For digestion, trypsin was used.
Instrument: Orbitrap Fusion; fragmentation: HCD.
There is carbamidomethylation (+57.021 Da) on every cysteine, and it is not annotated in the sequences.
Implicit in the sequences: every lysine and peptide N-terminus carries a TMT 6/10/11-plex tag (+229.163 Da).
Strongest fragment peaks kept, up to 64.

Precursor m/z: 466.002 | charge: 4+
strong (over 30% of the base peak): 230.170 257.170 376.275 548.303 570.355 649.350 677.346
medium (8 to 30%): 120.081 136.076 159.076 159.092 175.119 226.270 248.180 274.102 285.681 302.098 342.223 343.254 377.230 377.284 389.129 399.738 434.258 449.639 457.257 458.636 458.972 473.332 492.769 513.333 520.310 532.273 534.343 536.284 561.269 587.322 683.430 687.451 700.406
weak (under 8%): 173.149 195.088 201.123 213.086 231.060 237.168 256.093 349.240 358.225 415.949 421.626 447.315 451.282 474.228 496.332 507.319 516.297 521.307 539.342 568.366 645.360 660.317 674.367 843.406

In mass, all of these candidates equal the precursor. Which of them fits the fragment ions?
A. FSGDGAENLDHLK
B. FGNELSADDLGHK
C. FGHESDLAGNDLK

The answer is FGNELSADDLGHK, option B. The counts of b and y ions that match are 1 for A, 14 for B and 2 for C.

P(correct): 0.99
Peak labels: 120.081: imm. F, 159.076: int(SA), 195.088: int(GH), 201.123: int(LS), 230.170: whole tag, 231.060: int(DD), 256.093: int(SAD-H2O), 257.170: y2++, 274.102: int(SAD), 285.681: y3++, 302.098: int(ADD), 342.223: y4++, 349.240: a1+, 376.275: y1+, 389.129: int(SADD), 399.738: y5++, 434.258: b2+, 457.257: y6++, 492.769: y7++, 513.333: y2+, 520.310: a3+, 536.284: y8++, 548.303: b3+, 570.355: y3+, 649.350: a4+, 660.317: b4-NH3+, 677.346: b4+, 683.430: y4+